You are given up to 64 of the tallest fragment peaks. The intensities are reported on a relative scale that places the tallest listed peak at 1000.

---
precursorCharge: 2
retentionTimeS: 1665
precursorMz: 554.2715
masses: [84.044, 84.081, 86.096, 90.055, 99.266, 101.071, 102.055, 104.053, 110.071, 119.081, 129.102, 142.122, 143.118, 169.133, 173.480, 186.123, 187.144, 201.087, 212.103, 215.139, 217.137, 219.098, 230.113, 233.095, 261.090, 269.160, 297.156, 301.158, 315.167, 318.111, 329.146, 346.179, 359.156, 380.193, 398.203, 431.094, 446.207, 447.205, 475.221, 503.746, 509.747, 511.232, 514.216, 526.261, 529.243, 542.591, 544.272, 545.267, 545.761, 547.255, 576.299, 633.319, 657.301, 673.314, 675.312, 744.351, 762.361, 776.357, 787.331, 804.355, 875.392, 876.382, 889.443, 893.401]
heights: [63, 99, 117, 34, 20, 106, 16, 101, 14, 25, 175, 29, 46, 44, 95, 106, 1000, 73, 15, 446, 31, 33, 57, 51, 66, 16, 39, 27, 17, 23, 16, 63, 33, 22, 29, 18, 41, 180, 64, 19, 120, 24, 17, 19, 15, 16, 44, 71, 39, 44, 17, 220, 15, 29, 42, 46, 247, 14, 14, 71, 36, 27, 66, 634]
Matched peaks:
* 84.044 = Imm-E-H2O
* 84.081 = Imm-K-NH3
* 86.096 = Imm-L/I
* 90.055 = y1
* 101.071 = Imm-Q
* 102.055 = Imm-E
* 104.053 = Imm-M
* 186.123 = internal GK
* 187.144 = a2
* 201.087 = y2-H2O
* 212.103 = internal TQ-H2O
* 215.139 = b2
* 219.098 = y2
* 230.113 = internal TQ
* 233.095 = internal ME-CO
* 261.090 = internal ME
* 297.156 = internal EGK-H2O
* 315.167 = internal EGK
* 318.111 = internal MEG
* 329.146 = y3-H2O
* 346.179 = b3
* 359.156 = internal TQE
* 446.207 = internal MEGK
* 447.205 = y8^2
* 475.221 = b4
* 503.746 = y9^2
* 509.747 = b9^2
* 545.267 = parent-H2O^2
* 545.761 = parent-NH3^2
* 576.299 = y5
* 633.319 = y6
* 744.351 = b7-NH3
* 762.361 = y7
* 875.392 = y8-H2O
* 876.382 = y8-NH3
* 889.443 = b8
* 893.401 = y8
Peptide matches:
#1 TLMEGKTQEA (high, 99%)
PTMs: none; Molecular formula: C45H78N12O18S; Cleavages seen: 7 of 9; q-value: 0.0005; Protein's organism: Homo sapiens; Observed mass: 1106.528 Da

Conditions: organism=Homo sapiens. Sample details: run type: fraction series; strain: SK-N-MC expressing HLA-A*02:01; material: cells; health: Ewing sarcoma; treatment: interferon gamma; dose: 100 IU/mL; time: 24 h; extract: HLA class I peptides (bb7.2 immunoprecipitation); fraction: 10. No protease step here; the peptides were measured undigested. The mass spectrometer used was Orbitrap Fusion, with HCD as the fragmentation method.